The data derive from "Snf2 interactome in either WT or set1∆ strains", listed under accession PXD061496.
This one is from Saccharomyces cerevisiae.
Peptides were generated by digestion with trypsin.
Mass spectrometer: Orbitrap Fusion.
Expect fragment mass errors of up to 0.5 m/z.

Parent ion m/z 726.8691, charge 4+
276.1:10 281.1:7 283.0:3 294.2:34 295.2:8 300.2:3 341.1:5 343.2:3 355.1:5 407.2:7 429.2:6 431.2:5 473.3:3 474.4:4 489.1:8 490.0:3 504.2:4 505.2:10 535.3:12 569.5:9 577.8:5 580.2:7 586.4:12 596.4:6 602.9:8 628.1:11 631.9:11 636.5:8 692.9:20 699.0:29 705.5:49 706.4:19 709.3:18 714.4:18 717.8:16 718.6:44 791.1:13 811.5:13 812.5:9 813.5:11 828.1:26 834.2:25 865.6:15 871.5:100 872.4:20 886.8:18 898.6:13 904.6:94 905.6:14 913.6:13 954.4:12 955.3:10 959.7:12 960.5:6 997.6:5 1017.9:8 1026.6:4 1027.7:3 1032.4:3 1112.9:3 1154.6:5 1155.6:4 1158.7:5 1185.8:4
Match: GHVLQFEWH(+57.02)QNSLLTNTHPNFLSK
Reliability: 70%
Observed mass: 2903.447 Da
Fragment ions:
276.1 10 b3-H2O
281.1 7 ?
283.0 3 ?
294.2 34 b3
295.2 8 ?
300.2 3 ?
341.1 5 ?
343.2 3 ?
355.1 5 ?
407.2 7 b4
429.2 6 ?
431.2 5 ?
473.3 3 ?
474.4 4 ?
489.1 8 ?
490.0 3 ?
504.2 4 ?
505.2 10 ?
535.3 12 b5
569.5 9 ?
577.8 5 ?
580.2 7 ?
586.4 12 ?
596.4 6 b9(2+)
602.9 8 ?
628.1 11 ?
631.9 11 ?
636.5 8 y11(2+)
692.9 20 y12(2+)
699.0 29 y17(3+)
705.5 49 y6
706.4 19 y6+i
709.3 18 ?
714.4 18 ?
717.8 16 b11(2+)
718.6 44 ?
791.1 13 y19(3+)
811.5 13 b7
812.5 9 ?
813.5 11 ?
828.1 26 ?
834.2 25 ?
865.6 15 ?
871.5 100 y21(3+)
872.4 20 ?
886.8 18 ?
898.6 13 ?
904.6 94 y22(3+)
905.6 14 ?
913.6 13 ?
954.4 12 y16(2+)
955.3 10 ?
959.7 12 ?
960.5 6 ?
997.6 5 b8
1017.9 8 ?
1026.6 4 ?
1027.7 3 ?
1032.4 3 b17(2+)
1112.9 3 ?
1154.6 5 ?
1155.6 4 ?
1158.7 5 y10
1185.8 4 y19(2+)